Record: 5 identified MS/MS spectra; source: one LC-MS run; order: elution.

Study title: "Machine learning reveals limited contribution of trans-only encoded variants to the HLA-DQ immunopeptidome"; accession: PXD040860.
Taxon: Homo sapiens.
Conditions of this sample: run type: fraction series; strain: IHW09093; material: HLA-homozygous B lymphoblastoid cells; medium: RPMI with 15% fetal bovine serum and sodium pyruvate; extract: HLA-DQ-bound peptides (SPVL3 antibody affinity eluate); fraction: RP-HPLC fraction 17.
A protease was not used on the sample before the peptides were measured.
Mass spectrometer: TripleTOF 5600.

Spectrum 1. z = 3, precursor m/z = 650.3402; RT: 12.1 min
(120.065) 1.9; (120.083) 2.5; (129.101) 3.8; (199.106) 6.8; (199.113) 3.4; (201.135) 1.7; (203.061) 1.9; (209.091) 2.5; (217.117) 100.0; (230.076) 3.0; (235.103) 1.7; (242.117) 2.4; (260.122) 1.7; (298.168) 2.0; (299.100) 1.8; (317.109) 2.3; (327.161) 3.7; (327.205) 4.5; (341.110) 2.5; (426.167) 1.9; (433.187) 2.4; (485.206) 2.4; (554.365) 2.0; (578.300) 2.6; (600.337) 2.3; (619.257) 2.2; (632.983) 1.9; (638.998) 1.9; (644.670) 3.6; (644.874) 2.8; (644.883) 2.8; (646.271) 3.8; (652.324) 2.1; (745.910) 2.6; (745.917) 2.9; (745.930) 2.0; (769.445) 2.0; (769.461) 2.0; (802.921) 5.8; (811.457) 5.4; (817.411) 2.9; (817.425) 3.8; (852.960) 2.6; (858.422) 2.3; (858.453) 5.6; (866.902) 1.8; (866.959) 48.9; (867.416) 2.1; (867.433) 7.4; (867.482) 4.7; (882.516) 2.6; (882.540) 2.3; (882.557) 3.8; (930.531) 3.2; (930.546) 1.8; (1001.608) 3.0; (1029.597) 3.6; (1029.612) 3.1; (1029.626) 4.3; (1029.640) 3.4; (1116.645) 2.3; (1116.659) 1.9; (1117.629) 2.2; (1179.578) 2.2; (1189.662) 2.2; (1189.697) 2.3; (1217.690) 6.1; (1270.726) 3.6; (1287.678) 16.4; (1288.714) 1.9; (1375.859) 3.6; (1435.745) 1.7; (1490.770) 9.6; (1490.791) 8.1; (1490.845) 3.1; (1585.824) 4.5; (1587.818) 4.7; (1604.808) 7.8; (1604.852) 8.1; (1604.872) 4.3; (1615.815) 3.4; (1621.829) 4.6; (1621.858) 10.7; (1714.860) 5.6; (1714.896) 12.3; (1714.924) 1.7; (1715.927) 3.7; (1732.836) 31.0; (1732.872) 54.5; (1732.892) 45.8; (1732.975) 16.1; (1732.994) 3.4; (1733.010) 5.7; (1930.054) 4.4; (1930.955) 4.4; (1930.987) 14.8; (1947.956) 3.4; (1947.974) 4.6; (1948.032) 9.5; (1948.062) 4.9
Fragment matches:
120.07: y1
217.12: y2
298.17: b3
554.37: b5
769.46: b7
882.54: b8
1029.61: b9
1116.65: b10
1217.69: b11
1288.71: b12
644.87: b12(2+)
1490.79: b14
745.91: b14(2+)
1604.81: b15
802.92: b15(2+)
1732.89: b16
866.96: b16(2+)
199.11: y2-H2O
327.16: y3-H2O
817.41: y15-H2O(2+)
600.34: b11-H2O(2+)
1270.73: b12-H2O
1587.82: b15-NH3
1714.86: b16-H2O
858.42: b16-NH3(2+)
1001.61: a9
1189.70: a11
644.67: p-NH3(3+)
230.08: internal-DN
242.12: internal-STA-H2O
260.12: internal-STA
299.10: internal-SDN-H2O
317.11: internal-SDN
327.21: internal-PTK
120.08: Imm-F
Best match: VPTKKSQIFSTASDNQPT
Certainty: 0.99
Not ruled out: none
Mods: none; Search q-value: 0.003; Neutral mass: 1947.999 Da

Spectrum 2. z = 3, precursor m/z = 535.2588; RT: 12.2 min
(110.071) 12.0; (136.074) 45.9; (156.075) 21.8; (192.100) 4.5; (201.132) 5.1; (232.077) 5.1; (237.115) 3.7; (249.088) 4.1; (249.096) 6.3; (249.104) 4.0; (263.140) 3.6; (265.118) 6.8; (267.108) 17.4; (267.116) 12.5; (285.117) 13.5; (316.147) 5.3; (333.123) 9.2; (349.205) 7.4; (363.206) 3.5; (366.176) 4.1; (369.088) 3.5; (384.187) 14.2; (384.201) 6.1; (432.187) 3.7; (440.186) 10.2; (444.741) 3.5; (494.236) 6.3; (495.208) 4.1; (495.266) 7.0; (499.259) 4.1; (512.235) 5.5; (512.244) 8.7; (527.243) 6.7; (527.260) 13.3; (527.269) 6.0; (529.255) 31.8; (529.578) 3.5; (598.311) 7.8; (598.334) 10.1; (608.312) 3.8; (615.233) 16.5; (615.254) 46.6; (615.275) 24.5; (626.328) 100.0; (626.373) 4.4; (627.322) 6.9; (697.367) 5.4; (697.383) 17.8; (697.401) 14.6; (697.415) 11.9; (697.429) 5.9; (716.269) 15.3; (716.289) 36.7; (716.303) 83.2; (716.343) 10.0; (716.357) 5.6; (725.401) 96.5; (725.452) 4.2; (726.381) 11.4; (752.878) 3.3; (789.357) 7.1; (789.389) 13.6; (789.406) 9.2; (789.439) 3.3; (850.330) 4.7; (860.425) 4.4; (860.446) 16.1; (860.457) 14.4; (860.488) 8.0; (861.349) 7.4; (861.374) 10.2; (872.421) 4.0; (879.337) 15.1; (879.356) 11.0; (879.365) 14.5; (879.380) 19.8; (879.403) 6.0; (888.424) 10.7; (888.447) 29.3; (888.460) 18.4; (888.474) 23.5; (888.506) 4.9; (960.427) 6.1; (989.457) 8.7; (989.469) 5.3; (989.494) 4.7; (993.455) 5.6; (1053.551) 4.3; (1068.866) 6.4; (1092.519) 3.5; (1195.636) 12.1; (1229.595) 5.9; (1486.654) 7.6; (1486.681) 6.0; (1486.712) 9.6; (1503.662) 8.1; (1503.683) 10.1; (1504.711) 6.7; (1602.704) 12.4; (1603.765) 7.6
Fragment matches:
156.08: y1
285.12: y2
384.19: y3
512.24: y4
615.25: y5
716.30: y6
879.37: y7
440.19: y7(2+)
1504.71: y13
626.33: b6
725.40: b7
363.21: b7(2+)
888.46: b8
444.74: b8(2+)
989.49: b9
495.27: b9(2+)
1092.52: b10
267.11: y2-H2O
366.18: y3-H2O
494.24: y4-H2O
495.21: y4-NH3
861.35: y7-H2O
960.43: y8-H2O
1486.68: y13-H2O
608.31: b6-H2O
716.34: b13-NH3(2+)
598.33: a6
697.40: a7
860.46: a8
529.26: p-H2O(3+)
529.58: p-NH3(3+)
1603.77: p
232.08: internal-CQ
263.14: internal-VY
265.12: internal-YT
333.12: internal-TCQ
432.19: internal-TCQV
527.26: internal-PRSGE
110.07: Imm-H
136.07: Imm-Y
627.32: b6 isotope
Best match: VPRSGEVYTCQVEH
Certainty: 0.99
Not ruled out: none
Mods: none; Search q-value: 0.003; Neutral mass: 1602.755 Da

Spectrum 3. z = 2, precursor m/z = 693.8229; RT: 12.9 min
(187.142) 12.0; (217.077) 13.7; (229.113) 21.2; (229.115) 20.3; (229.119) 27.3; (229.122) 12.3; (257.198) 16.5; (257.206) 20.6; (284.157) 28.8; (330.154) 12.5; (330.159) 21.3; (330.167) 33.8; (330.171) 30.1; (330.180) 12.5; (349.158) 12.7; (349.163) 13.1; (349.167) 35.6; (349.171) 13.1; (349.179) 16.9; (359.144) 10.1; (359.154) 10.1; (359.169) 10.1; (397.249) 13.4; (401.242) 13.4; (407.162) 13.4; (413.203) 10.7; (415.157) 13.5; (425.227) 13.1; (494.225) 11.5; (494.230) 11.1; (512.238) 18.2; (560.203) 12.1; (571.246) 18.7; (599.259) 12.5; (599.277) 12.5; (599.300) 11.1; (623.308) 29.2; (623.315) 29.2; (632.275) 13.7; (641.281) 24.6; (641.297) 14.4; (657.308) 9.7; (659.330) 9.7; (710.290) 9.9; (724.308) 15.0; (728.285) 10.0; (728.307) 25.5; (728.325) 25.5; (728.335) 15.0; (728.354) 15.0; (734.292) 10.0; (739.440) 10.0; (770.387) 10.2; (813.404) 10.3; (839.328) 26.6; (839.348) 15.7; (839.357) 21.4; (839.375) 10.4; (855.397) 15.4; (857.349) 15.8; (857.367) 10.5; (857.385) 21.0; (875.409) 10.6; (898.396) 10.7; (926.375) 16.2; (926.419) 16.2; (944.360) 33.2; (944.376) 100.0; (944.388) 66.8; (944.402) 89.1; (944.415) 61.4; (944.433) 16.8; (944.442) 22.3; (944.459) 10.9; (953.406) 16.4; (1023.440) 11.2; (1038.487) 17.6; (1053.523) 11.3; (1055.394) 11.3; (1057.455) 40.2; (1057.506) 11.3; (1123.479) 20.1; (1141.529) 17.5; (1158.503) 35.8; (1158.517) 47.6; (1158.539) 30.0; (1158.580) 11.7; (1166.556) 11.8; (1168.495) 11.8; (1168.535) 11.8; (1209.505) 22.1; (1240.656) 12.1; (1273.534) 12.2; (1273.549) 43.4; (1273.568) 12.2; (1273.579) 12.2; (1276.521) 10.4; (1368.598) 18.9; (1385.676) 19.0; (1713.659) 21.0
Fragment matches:
349.17: y3
512.24: y4
599.26: y5
728.31: y6
857.35: y7
944.39: y8
1057.46: y9
1158.52: y10
1273.55: y11
229.12: b2
330.17: b3
659.33: b6
875.41: b8
1038.49: b9
1166.56: b10
641.30: b11(2+)
494.23: y4-H2O
710.29: y6-H2O
839.35: y7-H2O
926.38: y8-H2O
571.25: y10-NH3(2+)
857.39: b8-H2O
632.28: b11-H2O(2+)
Best match: LDTLSEESYKDS
Certainty: 0.99
Not ruled out: none
Mods: none; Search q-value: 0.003; Neutral mass: 1385.631 Da

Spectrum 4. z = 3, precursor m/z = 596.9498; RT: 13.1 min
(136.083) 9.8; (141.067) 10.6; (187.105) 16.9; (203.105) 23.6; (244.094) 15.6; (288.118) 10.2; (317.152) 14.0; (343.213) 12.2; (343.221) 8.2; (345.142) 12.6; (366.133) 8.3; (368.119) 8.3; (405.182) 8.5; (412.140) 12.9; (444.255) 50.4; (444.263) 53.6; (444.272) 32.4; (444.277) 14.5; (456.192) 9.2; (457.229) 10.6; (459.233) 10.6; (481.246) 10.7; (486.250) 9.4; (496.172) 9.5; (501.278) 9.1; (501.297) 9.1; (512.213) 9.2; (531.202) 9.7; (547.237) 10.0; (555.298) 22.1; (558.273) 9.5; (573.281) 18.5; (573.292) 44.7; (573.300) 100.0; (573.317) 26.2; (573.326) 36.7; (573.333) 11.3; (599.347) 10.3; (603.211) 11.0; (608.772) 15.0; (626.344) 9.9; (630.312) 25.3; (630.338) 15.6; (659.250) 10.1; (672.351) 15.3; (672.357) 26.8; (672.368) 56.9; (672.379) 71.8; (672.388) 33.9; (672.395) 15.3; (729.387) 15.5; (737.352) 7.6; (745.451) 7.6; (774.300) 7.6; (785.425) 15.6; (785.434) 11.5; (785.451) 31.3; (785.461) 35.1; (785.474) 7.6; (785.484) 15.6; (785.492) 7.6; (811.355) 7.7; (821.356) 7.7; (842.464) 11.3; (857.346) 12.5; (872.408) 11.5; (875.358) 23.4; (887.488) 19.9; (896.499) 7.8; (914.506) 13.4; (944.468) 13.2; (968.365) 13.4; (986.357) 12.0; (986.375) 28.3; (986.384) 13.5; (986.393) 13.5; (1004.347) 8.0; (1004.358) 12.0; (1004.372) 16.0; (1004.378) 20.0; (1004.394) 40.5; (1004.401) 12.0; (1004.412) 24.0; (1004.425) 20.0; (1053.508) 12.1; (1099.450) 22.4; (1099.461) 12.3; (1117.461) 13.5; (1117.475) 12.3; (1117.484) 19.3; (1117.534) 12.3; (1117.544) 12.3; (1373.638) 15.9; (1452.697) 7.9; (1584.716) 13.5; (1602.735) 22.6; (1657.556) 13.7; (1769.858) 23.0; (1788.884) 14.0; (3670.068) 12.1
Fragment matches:
187.11: y2
343.21: y3
444.26: y4
573.30: y5
672.37: y6
785.45: y7
914.51: y8
531.20: b5
659.25: b6
774.30: b7
875.36: b8
1004.38: b9
1117.46: b10
1602.74: b14
555.30: y5-H2O
896.50: y8-H2O
412.14: b4-H2O
857.35: b8-H2O
986.38: b9-H2O
1099.45: b10-H2O
1584.72: b14-H2O
345.14: internal-DQT
Best match: GEDQTQDTELVETRPA
Certainty: 0.99
Not ruled out: none
Mods: none; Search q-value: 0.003; Neutral mass: 1787.828 Da

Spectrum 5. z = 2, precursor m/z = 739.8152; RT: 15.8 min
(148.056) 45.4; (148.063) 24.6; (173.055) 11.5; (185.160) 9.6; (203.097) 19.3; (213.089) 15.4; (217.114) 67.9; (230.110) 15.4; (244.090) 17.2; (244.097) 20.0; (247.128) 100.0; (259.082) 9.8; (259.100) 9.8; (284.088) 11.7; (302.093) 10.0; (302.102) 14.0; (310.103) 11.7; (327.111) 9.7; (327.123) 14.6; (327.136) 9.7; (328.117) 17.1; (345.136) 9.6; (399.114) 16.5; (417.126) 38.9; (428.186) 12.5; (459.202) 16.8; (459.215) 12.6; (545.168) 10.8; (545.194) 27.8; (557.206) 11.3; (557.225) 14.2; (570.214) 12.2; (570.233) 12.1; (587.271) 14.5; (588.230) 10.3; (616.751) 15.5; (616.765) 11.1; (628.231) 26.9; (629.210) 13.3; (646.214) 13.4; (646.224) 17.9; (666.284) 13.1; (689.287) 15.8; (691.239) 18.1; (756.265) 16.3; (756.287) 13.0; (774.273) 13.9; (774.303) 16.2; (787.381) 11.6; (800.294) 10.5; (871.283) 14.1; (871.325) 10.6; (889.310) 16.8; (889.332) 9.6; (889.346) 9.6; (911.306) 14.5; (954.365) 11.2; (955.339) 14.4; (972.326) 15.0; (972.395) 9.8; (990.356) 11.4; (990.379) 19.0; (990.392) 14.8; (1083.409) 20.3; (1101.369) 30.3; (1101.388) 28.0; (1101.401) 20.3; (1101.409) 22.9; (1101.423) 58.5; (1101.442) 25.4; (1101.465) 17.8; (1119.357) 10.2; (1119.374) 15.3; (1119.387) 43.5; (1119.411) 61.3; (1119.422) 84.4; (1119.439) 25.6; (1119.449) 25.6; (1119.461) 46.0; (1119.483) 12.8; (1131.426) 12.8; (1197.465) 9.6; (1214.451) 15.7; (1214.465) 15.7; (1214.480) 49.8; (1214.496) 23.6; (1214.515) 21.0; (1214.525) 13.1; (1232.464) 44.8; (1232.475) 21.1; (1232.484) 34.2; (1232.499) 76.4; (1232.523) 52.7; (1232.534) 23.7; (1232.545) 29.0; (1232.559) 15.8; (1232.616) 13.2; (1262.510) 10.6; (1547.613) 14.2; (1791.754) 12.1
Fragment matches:
148.06: y1
247.13: y2
173.06: b2
302.10: b3
417.13: b4
545.19: b5
646.22: b6
774.30: b7
889.31: b8
990.36: b9
1119.41: b10
1232.48: b11
284.09: b3-H2O
399.11: b4-H2O
628.23: b6-H2O
629.21: b6-NH3
756.29: b7-H2O
871.33: b8-H2O
972.33: b9-H2O
1101.40: b10-H2O
1214.48: b11-H2O
345.14: internal-DQT
459.20: internal-DTEL
Best match: DGEDQTQDTELVE
Certainty: 0.99
Not ruled out: none
Mods: none; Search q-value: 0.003; Neutral mass: 1477.616 Da